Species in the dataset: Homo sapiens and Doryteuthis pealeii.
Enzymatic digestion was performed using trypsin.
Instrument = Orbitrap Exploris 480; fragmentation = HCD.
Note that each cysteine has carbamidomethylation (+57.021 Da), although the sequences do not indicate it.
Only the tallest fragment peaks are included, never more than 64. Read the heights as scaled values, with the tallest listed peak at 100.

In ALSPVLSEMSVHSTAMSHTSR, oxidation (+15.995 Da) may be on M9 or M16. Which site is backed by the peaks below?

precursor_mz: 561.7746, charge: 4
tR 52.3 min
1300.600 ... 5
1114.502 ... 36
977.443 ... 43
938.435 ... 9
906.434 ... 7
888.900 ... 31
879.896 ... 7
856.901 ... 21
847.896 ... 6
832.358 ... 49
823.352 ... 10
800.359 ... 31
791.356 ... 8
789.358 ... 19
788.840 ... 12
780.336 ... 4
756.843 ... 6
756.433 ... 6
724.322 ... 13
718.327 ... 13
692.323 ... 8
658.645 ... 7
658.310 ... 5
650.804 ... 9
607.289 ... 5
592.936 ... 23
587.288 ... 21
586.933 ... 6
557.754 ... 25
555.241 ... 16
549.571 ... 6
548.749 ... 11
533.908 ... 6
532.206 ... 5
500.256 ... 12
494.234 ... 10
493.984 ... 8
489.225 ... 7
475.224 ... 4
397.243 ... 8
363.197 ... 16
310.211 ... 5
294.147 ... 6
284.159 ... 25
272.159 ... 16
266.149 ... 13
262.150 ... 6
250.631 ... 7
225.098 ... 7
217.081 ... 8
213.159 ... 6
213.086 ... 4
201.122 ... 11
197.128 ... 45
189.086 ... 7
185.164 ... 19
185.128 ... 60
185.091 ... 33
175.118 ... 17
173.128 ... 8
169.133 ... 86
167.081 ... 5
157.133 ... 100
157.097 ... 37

For y10^2+ at 557.754, y9 at 977.443 and y10 at 1114.502, M9 gives a match and placement on M16 gives none. The residue carrying it is M9: ALSPVLSEM(ox)SVHSTAMSHTSR.

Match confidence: 0.99
Explained peaks:
a2: 157.133
PV-CO internal: 169.133
b2: 185.128
y15^2+: 832.358
PV internal: 197.128
y9: 977.443
SP-CO internal: 157.097
y10: 1114.502
SP internal: 185.091
y15-CH4SO^2+: 800.359
y16^2+: 888.900
y10^2+: 557.754
SPV internal: 284.159
y16^3+: 592.936
y5: 587.288
y16-CH4SO^2+: 856.901
y7: 789.358
VL-CO internal: 185.164
y1: 175.118
y15^3+: 555.241
y3: 363.197
b3: 272.159
y6: 718.327
SPV-H2O internal: 266.149
y13^2+: 724.322
y4: 500.256
y14^2+: 788.840
LS internal: 201.122
y10-H2O^2+: 548.749
y18^4+ M+1: 494.234
y15-H2O^2+: 823.352
y12^2+: 650.804
y17^2+: 938.435
LS-CO internal: 173.128
y18^4+: 493.984
SE internal: 217.081
y13-CH4SO^2+: 692.323
LSPV internal: 397.243
ST internal: 189.086
y17-CH4SO^2+: 906.434
y18^3+ M+1: 658.645
y16-H2O^2+: 879.896
y9^2+: 489.225
HS internal: 225.098
y4^2+: 250.631
VL internal: 213.159
y5^2+: 294.147
y14-CH4SO^2+: 756.843
y2: 262.150
PVL internal: 310.211
y12: 1300.600
SP-H2O internal: 167.081
y18^3+: 658.310
y11^2+: 607.289
y14-NH3^2+: 780.336